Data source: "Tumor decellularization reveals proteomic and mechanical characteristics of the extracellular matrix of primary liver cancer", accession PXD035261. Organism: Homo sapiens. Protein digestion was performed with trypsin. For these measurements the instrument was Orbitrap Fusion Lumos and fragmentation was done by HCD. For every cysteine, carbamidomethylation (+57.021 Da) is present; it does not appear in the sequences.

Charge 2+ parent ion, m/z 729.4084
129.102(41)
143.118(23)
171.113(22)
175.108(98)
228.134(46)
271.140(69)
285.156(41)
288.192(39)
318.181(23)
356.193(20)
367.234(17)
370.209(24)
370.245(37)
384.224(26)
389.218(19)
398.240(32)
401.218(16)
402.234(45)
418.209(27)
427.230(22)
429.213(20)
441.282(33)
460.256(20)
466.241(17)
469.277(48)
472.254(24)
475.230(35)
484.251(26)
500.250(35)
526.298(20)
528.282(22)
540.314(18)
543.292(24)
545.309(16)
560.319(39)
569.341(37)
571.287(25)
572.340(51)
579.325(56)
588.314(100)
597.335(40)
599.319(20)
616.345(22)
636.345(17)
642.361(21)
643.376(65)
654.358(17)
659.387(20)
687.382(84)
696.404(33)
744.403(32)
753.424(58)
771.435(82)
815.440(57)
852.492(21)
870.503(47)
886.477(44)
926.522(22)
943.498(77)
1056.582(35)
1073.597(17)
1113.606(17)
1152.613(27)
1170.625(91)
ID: AAQFGLVGAAGLGGLGV
How sure: very high, 99%
Modified residues: none | Elemental formula: C66H108N18O19 | Matched intensity: 59% | Bonds covered: 13 of 16 | Source protein: Elastin (ELN, P15502) | Location: 698-714 | Residues the ladder does not order: A1-Q3, G16-V17
Fragment ions: 175.108 y2; 288.192 y3; 402.234 y5; 572.340 y7; 643.376 y8; 771.435 y10; 870.503 y11; 271.140 b3; 418.209 b4; 475.230 b5; 588.314 b6; 687.382 b7; 744.403 b8; 815.440 b9; 886.477 b10; 943.498 b11; 1056.582 b12; 1113.606 b13; 1170.625 b14; 571.287 b6-NH3; 1152.613 b14-H2O; 560.319 a6; 659.387 a7; 143.118 GL-CO internal; 171.113 GL internal; 228.134 VGA internal; 285.156 GLGG internal; 318.181 FGL internal